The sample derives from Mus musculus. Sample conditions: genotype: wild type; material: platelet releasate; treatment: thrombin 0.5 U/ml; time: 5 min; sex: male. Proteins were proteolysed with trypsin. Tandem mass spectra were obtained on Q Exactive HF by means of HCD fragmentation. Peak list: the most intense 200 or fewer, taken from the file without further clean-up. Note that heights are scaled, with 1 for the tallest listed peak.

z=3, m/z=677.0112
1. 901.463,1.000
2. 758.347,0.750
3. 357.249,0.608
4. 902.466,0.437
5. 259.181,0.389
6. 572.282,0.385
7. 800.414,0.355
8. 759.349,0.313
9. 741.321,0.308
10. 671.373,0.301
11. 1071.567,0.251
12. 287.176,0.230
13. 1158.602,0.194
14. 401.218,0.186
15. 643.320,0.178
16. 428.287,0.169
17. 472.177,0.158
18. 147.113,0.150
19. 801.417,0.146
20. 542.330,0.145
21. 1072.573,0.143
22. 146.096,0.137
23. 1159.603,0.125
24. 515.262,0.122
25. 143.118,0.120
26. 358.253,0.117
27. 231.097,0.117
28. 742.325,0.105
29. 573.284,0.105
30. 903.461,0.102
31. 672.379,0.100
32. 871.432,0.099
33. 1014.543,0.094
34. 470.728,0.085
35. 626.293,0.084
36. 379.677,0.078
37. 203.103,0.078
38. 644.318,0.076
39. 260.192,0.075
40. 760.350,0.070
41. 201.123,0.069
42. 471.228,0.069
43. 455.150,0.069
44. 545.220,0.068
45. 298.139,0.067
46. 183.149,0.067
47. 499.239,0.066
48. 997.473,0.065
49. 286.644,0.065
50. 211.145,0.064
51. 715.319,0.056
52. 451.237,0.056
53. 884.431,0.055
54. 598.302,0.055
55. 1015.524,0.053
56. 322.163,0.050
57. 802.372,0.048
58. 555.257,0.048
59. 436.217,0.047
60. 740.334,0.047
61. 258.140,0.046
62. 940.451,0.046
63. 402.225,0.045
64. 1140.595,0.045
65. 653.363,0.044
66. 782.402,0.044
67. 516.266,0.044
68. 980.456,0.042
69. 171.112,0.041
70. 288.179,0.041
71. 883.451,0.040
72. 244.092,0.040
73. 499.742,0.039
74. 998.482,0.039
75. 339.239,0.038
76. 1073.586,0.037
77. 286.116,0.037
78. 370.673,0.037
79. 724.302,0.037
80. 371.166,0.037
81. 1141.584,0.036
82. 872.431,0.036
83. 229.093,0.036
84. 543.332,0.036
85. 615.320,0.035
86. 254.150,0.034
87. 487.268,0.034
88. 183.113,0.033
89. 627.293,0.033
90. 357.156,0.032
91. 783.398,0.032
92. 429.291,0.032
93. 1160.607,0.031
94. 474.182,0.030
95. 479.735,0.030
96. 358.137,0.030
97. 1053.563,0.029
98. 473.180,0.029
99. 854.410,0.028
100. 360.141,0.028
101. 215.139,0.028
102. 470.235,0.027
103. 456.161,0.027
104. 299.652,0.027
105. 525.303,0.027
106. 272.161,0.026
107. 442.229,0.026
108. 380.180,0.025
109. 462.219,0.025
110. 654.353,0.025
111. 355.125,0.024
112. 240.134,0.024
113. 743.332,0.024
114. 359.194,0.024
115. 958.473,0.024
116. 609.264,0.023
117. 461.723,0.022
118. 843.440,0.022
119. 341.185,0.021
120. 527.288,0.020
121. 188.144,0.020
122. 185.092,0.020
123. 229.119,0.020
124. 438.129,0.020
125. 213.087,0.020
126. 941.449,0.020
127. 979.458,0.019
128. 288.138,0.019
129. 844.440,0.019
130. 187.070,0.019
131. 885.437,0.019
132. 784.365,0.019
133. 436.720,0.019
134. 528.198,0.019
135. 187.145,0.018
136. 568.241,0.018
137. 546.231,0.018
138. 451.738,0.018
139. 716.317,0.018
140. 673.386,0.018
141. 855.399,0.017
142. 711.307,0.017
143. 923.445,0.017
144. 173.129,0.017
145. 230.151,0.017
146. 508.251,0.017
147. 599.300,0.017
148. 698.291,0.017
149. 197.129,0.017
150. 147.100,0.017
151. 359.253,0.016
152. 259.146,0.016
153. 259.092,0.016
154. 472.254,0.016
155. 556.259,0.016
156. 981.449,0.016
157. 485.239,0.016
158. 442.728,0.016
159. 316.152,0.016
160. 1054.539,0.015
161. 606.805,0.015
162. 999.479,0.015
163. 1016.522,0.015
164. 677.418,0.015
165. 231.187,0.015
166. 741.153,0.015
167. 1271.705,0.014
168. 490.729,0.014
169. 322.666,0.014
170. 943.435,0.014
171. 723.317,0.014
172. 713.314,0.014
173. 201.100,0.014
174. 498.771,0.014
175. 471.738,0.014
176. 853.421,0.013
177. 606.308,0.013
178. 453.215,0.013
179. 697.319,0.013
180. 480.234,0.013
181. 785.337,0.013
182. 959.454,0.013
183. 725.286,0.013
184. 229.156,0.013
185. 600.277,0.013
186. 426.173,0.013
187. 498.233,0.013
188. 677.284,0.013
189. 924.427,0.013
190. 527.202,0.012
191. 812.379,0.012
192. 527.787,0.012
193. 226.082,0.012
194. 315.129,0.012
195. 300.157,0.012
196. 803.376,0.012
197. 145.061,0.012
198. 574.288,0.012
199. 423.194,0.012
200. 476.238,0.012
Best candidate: (+26.02)-IFNNGADLSGITEENAPLK
Chance of being right: 80%
Also possible: something unlisted, probability 20%
Neutral mass: 2028.012 Da
Fragment assignments: 143.118 = internal GI-CO | 145.061 = internal SG | 147.113 = y1 | 171.112 = internal GI | 173.129 = internal LS-CO | 183.113 = internal LS-H2O | 183.149 = internal PL-CO | 187.070 = internal AD | 187.145 = internal IT-CO | 197.129 = internal IT-H2O | 201.100 = internal NN-CO | 201.123 = internal LS | 203.103 = internal TE-CO | 211.145 = internal PL | 213.087 = internal TE-H2O | 215.139 = internal IT | 226.082 = internal EN-H2O | 229.093 = internal NN | 229.119 = internal DL | 231.097 = internal TE | 244.092 = internal EN | 254.150 = internal GIT-H2O | 259.092 = internal EE | 259.181 = a2 | 272.161 = internal GIT | 286.116 = internal NNG | 287.176 = b2 | 288.179 = b2 isotope | 298.139 = internal DLS-H2O | 300.157 = internal ADL | 315.129 = internal ENA | 316.152 = internal DLS | 339.239 = y3-H2O | 357.249 = y3 | 358.137 = internal NGAD | 358.253 = y3 isotope | 359.194 = internal SGIT | 359.253 = y3 2nd isotope | 360.141 = internal TEE | 401.218 = b3 | 402.225 = b3 isotope | 428.287 = y4 | 429.291 = y4 isotope | 442.229 = y8-H2O++ | 442.728 = y8-H2O++ isotope | 451.237 = y8++ | 451.738 = y8++ isotope | 474.182 = internal TEEN | 487.268 = a4 | 498.233 = b4-NH3 | 498.771 = y9-H2O++ | 515.262 = b4 | 516.266 = b4 isotope | 525.303 = y5-NH3 | 542.330 = y5 | 543.332 = y5 isotope | 555.257 = b5-NH3 | 556.259 = b5-NH3 isotope | 572.282 = b5 | 573.284 = b5 isotope | 574.288 = b5 2nd isotope | 626.293 = b6-NH3 | 627.293 = b6-NH3 isotope | 643.320 = b6 | 644.318 = b6 isotope | 653.363 = y6-H2O | 671.373 = y6 | 672.379 = y6 isotope | 673.386 = y6 2nd isotope | 740.334 = b7-H2O | 741.321 = b7-NH3 | 742.325 = b7-NH3 isotope | 743.332 = b7-NH3 2nd isotope | 758.347 = b7 | 759.349 = b7 isotope | 760.350 = b7 2nd isotope | 782.402 = y7-H2O | 783.398 = y7-H2O isotope | 800.414 = y7 | 801.417 = y7 isotope | 843.440 = a8 | 844.440 = a8 isotope | 853.421 = b8-H2O | 854.410 = b8-NH3 | 871.432 = b8 | 872.431 = b8 isotope | 883.451 = y8-H2O | 884.431 = y8-NH3 | 885.437 = y8-NH3 isotope | 901.463 = y8 | 902.466 = y8 isotope | 903.461 = y8 2nd isotope | 940.451 = b9-H2O | 941.449 = b9-H2O isotope | 997.473 = b10-H2O | 998.482 = b10-H2O isotope | 999.479 = b10-H2O 2nd isotope | 1014.543 = y9 | 1053.563 = y10-H2O | 1054.539 = y10-NH3 | 1071.567 = y10 | 1072.573 = y10 isotope | 1140.595 = y11-H2O | 1141.584 = y11-NH3 | 1158.602 = y11 | 1159.603 = y11 isotope | 1160.607 = y11 2nd isotope